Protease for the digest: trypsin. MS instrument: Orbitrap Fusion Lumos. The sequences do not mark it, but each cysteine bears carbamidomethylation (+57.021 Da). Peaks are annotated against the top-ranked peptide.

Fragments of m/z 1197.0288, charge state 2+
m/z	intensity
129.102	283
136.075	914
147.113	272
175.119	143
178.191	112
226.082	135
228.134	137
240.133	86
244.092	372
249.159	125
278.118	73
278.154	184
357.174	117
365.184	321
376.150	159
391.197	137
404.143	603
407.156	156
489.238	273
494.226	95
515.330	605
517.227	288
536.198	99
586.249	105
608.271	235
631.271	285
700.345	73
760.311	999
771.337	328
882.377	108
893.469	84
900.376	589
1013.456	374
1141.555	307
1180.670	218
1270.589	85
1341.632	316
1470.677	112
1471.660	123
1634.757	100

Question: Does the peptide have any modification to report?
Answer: Yes (cyclisation to pyroglutamate on the N-terminus).

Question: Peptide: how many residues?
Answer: The peptide has 19 residues.

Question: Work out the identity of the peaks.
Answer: 129.102 = y1-18 | 136.075 = immonium Y | 147.113 = y1 | 226.082 = internal NE-18 | 228.134 = internal LN | 244.092 = internal NE | 278.154 = y2 | 357.174 = internal LNE | 365.184 = y3 | 376.150 = a3 | 391.197 = internal YLN | 404.143 = b3 | 407.156 = internal NEY | 494.226 = y4 | 517.227 = b4 | 536.198 = internal NEYE | 608.271 = y5 | 631.271 = b5 | 760.311 = b6 | 771.337 = y6 | 900.376 = y7 | 1013.456 = y8 | 1141.555 = y9 | 1270.589 = y10 | 1341.632 = y11 | 1470.677 = y12

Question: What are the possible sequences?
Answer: [Gln->pyro-Glu]-QEYLNEYEAEKIEYNESMK, 99%

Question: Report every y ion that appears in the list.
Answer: y1, y2, y3, y4, y5, y6, y7, y8, y9, y10, y11 and y12.

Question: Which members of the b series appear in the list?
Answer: b3, b4, b5 and b6.